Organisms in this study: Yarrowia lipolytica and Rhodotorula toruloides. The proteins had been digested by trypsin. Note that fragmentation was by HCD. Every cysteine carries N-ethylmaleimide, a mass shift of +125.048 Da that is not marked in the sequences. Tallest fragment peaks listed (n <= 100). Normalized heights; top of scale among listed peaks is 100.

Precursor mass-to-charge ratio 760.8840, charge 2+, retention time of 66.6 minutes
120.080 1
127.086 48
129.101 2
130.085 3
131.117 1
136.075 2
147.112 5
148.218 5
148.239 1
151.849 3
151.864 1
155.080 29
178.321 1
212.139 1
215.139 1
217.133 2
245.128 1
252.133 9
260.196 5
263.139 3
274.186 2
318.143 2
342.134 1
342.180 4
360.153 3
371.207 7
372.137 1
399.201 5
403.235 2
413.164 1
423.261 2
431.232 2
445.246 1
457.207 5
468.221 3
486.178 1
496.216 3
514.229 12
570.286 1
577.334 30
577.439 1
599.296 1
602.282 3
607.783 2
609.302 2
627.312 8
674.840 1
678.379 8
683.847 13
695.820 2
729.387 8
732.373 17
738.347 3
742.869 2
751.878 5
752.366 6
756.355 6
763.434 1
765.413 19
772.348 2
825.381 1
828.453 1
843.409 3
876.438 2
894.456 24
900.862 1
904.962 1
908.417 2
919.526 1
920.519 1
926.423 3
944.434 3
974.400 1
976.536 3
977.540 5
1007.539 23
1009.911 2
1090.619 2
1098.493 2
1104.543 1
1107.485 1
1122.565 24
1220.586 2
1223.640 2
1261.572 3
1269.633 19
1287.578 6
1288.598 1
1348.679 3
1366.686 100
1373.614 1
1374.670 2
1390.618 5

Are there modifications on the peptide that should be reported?
No, there is none to report.

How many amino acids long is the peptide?
Residue count: 14.

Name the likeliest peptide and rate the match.
GPPFDLESTPGYIK (prob. 99%)

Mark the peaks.
120.08 imm(F) | 127.09 a2 | 129.10 y1-H2O | 130.09 y1-NH3 | 136.08 imm(Y) | 147.11 y1 | 155.08 b2 | 217.13 internal-PF-CO | 245.13 internal-PF | 252.13 b3 | 260.20 y2 | 318.14 internal-PGY | 342.18 internal-PPF | 360.15 internal-PFD | 371.21 a4 | 399.20 b4 | 423.26 y3 | 431.23 internal-PGYI | 457.21 internal-PPFD | 496.22 b5-H2O | 514.23 b5 | 577.33 y5 | 602.28 internal-PFDLE | 609.30 b6-H2O | 627.31 b6 | 674.84 y12-H2O 2+ | 678.38 y6 | 683.85 y12 2+ | 732.37 y13 2+ | 738.35 b7-H2O | 751.88 precursor-H2O 2+ | 752.37 precursor-NH3 2+ | 756.36 b7 | 765.41 y7 | 825.38 b8-H2O | 876.44 y8-H2O | 894.46 y8 | 926.42 b9-H2O | 944.43 b9 | 1007.54 y9 | 1122.57 y10 | 1261.57 b12 | 1269.63 y11 | 1348.68 y12-H2O | 1366.69 y12

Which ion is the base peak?
m/z 1366.686: y12, the last 12 residues (PFDLESTPGYIK), charge 1+.

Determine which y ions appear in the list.
y1, y2, y3, y5, y6, y7, y8, y9, y10, y11, y12 and y13.